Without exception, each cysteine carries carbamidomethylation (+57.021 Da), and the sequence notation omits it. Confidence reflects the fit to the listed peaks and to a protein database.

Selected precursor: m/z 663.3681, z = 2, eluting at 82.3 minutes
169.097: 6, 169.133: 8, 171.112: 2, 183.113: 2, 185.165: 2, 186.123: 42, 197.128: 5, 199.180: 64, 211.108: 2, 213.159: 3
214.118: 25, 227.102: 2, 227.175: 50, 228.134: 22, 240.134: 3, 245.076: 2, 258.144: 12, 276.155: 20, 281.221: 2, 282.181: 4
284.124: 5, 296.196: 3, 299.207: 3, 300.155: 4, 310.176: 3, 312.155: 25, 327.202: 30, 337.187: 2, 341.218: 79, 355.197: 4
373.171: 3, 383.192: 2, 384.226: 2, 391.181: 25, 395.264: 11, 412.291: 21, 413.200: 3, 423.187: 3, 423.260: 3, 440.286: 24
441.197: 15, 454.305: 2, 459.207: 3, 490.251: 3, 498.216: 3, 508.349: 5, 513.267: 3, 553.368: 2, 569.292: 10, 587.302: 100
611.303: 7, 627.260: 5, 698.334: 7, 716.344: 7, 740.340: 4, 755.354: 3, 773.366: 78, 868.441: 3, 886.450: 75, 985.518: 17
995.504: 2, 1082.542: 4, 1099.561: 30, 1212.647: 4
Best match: ILNVIGEPVDEK
Probability: 99%
Elemental formula: C59H100N14O20
Mass error: -1.6 ppm
Intensity explained: 91%
Bond coverage: 10 of 11
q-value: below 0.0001
Source protein: ATP synthase subunit beta (atpD, Q5LNP1)
Protein's organism: Ruegeria pomeroyi
Fragment ions:
- 276.155: y2+
- 391.181: y3+
- 490.251: y4+
- 587.302: y5+
- 716.344: y6+
- 773.366: y7+
- 886.450: y8+
- 985.518: y9+
- 1099.561: y10+
- 1212.647: y11+
- 227.175: b2+
- 341.218: b3+
- 440.286: b4+
- 553.368: b5+
- 258.144: y2-H2O+
- 373.171: y3-H2O+
- 569.292: y5-H2O+
- 698.334: y6-H2O+
- 755.354: y7-H2O+
- 868.441: y8-H2O+
- 1082.542: y10-NH3+
- 423.260: b4-NH3+
- 199.180: a2+
- 412.291: a4+
- 169.133: int PV-CO
- 171.112: int IG
- 185.165: int VI-CO
- 186.123: int NV-CO
- 197.128: int PV
- 213.159: int VI
- 214.118: int NV
- 227.102: int EP
- 228.134: int LN
- 245.076: int DE
- 284.124: int GEP
- 300.155: int IGE
- 312.155: int PVD
- 327.202: int LNV
- 383.192: int GEPV
- 384.226: int NVIG
- 441.197: int EPVD

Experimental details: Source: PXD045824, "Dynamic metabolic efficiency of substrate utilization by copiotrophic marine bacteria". The study's record names Alteromonas macleodii and Ruegeria pomeroyi DSS-3. The sample: strain: DSS-3; material: cells; medium: acetate. The protease used was trypsin. The experiment used Orbitrap Fusion as its mass spectrometer.